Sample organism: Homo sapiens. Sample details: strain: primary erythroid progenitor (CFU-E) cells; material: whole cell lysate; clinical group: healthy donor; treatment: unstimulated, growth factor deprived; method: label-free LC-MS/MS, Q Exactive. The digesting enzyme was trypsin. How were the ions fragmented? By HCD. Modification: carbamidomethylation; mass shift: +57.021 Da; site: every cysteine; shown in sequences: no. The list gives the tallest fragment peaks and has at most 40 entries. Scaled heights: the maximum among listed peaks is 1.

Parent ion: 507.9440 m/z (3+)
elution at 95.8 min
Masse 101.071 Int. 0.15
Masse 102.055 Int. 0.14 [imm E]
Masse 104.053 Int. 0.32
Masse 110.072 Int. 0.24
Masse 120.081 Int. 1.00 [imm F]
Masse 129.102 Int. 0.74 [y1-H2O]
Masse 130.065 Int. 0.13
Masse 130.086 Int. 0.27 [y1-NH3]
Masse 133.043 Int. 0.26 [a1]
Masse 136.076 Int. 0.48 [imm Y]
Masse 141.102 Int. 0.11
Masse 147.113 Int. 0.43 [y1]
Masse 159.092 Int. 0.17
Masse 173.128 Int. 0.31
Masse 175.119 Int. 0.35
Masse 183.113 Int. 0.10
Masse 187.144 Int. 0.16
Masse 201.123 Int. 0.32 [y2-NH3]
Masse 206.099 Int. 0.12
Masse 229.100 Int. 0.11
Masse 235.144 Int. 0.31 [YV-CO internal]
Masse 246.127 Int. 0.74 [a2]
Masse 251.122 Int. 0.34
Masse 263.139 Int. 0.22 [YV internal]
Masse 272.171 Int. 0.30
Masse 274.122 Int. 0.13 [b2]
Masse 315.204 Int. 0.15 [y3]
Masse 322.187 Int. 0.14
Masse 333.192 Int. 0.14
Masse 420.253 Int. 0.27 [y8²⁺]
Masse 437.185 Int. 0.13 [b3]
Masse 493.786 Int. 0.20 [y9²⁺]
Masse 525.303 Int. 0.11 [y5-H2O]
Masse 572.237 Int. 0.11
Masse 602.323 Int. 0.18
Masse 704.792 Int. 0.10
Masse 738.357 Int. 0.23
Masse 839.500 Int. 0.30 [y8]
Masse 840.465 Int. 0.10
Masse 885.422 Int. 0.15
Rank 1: CLYVFPAKVEPAK (0.99)
Formula: C72H112N16O18S
Theoretical neutral mass: 1520.8061 Da
Mass error: +2.7 ppm
Bond coverage: 6 of 12
From protein: (E3-independent) E2 ubiquitin-conjugating enzyme (UBE2O, Q9C0C9)
Measured neutral mass: 1520.810 Da